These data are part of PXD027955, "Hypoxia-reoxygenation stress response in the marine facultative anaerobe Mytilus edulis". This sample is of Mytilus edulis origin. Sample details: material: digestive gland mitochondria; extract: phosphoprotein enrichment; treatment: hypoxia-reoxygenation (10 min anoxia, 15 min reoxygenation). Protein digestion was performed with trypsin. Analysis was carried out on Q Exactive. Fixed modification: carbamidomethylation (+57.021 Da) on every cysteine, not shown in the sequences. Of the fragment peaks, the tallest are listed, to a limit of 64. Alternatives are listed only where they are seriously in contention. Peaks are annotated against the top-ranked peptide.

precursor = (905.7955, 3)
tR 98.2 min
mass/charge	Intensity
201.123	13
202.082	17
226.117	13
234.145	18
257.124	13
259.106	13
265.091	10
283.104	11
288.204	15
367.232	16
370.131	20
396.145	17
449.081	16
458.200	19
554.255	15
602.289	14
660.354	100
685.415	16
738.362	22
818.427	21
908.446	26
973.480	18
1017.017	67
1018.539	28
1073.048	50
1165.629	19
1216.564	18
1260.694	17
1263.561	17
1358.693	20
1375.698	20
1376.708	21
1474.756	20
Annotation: y6+ = 660.354, y20++ = 1073.048, y10+ = 1018.539, y13+ iso1 = 1376.708, y8+ = 818.427, y14+ = 1474.756, y13+ = 1375.698, b4-NH3+ = 370.131, y13-NH3+ = 1358.693, b5+ = 458.200, y2+ = 234.145, y12+ = 1260.694, b2+ = 202.082, b6-NH3+ = 554.255, internal GQA = 257.124, internal IS = 201.123, b3+ = 259.106
Candidate: SNGQALISLQNDVDNKLSGTPSELSK
Estimated confidence: 0.90
PTMs: none
Formula: C113H191N33O44
Calculated monoisotopic mass: 2714.3723 Da
Bonds covered: 11 of 25
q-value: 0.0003
Order not shown by the fragments: S1-N2, Q4-A5, I7-D12, N15-K16, L17-S18, G19-T20, P21-L24, S25-K26